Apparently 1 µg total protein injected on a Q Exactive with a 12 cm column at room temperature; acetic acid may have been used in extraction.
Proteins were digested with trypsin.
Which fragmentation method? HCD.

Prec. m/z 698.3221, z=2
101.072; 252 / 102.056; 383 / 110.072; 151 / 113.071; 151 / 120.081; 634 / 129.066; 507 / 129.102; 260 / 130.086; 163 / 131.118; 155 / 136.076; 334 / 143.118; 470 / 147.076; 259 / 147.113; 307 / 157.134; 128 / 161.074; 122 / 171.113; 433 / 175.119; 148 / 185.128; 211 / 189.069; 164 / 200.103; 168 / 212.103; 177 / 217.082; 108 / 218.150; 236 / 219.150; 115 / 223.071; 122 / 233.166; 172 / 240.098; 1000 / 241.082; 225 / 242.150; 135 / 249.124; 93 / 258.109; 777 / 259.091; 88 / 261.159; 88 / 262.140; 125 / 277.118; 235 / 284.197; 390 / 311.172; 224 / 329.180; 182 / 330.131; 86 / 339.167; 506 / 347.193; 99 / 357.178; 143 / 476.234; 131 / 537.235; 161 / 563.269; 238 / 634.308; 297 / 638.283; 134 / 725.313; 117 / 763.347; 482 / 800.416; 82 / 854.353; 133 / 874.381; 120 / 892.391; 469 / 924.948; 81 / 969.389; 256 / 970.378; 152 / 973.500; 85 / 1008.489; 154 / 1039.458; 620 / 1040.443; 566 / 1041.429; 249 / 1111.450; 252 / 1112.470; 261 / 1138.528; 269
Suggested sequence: EQVFEEASEEAK
P(correct): 99%
Modified residues: none | Chemical formula: C59H90N14O25 | Calculated mass: 1394.6202 Da | Precursor mass error: +6.8 ppm | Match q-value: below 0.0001 | Order taken from the database: E1-Q2
Peak labels:
101.07	immonium Q
102.06	a1+
120.08	immonium F
129.10	y1-H2O+
130.09	y1-NH3+
147.11	y1+
217.08	SE internal
218.15	y2+
240.10	b2-H2O+
241.08	b2-NH3+
249.12	FE-CO internal
258.11	b2+
259.09	EE internal
277.12	FE internal
329.18	a3+
330.13	EEA internal
339.17	b3-H2O+
347.19	y3+
357.18	b3+
476.23	y4+
563.27	y5+
634.31	y6+
763.35	y7+
874.38	y8-H2O+
892.39	y8+
1039.46	y9+
1138.53	y10+
Likely also present: GILAADESTGSMDK, 2+, precursor 697.83. Ions: b2+ 171.11, y2+ 262.14, b3+ 284.20, y5+ 537.24, y6+ 638.28, y7+ 725.31, y8+ 854.35, y9+ 969.39